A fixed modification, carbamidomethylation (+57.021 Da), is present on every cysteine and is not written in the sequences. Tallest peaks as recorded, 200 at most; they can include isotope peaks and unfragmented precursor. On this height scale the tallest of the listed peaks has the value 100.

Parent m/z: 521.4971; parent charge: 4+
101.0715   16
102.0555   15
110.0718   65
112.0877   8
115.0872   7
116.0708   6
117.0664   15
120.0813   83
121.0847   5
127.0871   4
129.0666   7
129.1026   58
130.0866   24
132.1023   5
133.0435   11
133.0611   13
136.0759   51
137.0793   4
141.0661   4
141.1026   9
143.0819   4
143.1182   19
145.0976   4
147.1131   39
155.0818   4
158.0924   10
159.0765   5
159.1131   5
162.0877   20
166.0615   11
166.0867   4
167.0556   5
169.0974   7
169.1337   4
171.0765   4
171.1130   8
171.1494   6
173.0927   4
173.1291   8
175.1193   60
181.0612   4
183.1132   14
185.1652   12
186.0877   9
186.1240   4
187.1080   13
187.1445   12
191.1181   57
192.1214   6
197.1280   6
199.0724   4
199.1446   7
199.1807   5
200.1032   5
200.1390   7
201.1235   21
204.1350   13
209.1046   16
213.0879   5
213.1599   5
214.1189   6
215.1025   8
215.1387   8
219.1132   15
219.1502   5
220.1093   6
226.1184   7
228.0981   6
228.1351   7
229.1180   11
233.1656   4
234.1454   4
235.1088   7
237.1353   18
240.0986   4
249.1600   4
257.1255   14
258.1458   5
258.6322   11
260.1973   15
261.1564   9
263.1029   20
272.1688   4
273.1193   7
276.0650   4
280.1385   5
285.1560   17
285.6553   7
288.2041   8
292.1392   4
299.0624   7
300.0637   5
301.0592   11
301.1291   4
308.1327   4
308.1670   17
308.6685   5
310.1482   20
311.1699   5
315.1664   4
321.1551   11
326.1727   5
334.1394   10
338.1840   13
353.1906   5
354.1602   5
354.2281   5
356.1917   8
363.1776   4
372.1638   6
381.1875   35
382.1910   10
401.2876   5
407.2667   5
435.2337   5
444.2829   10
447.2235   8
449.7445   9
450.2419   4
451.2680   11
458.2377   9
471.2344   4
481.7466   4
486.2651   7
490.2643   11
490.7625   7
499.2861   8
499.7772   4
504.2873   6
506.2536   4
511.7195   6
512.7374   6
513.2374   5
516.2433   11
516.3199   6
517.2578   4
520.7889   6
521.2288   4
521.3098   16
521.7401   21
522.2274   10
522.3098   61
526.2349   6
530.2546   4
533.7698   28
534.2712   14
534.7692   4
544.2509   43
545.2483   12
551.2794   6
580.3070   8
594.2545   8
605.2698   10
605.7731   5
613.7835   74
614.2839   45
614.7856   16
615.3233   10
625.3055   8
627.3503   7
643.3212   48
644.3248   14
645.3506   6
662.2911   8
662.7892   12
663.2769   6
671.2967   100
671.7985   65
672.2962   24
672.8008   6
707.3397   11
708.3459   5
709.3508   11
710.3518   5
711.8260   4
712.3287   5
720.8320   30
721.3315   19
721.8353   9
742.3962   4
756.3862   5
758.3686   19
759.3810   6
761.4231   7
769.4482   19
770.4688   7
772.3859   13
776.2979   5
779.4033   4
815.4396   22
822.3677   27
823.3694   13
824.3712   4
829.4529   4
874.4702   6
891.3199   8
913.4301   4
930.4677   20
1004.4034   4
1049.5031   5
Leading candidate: TAHAYVVDCSNREEIYR 0.99
Modified residues: only the fixed ones | Error: +0.2 ppm | Bonds covered: 13 of 16 | Source protein: 17-beta-hydroxysteroid dehydrogenase 13 (HSD17B13, Q7Z5P4) | Location: 86-102 | Taxon: Homo sapiens | Observed mass: 2081.959 Da
Labelled peaks: 671.30 y10^2, 613.78 y9^2, 110.07 H immonium, 671.80 y10^2 iso1, 175.12 y1, 136.08 Y immonium, 643.32 b6, 614.28 y9^2 iso1, 544.25 b5, 381.19 b4, 720.83 y11^2, 533.77 y8^2, 672.30 y10^2 iso2, 310.15 b3, 721.33 y11^2 iso1, 614.79 y9^2 iso2, 102.06 E immonium, 644.32 b6 iso1, 534.27 y8^2 iso1, 338.18 y2, 662.79 y10-17^2, 133.04 C(cam) immonium, 451.27 y3, 321.16 y2-17, 709.35 y5, 158.09 y1-17, 605.27 y9-17^2, 382.19 b4 iso1, 615.32 a6, 721.84 y11^2 iso2, 580.31 y4, 625.31 b6-18, 662.29 y10-18^2, 112.09 R-17 immonium, 672.80 y10^2 iso3, 526.23 b5-18, 1049.50 y8-17, 280.14 int(AHA), 712.33 y11-17^2, 353.19 a4, 605.77 y9-17^2 iso1, 710.35 y5 iso1, 145.10 a2, 711.83 y11-18^2, 173.09 b2, 155.08 b2-18, 534.77 y8^2 iso2, 471.23 int(HAYV), 292.14 b3-18, 742.40 b7, 137.08 Y immonium iso1, 363.18 b4-18

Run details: Organism: Homo sapiens. Recorded for this sample: material: liver tissue; method: LC-MS/MS, Q Exactive HF. Precursors were fragmented using HCD.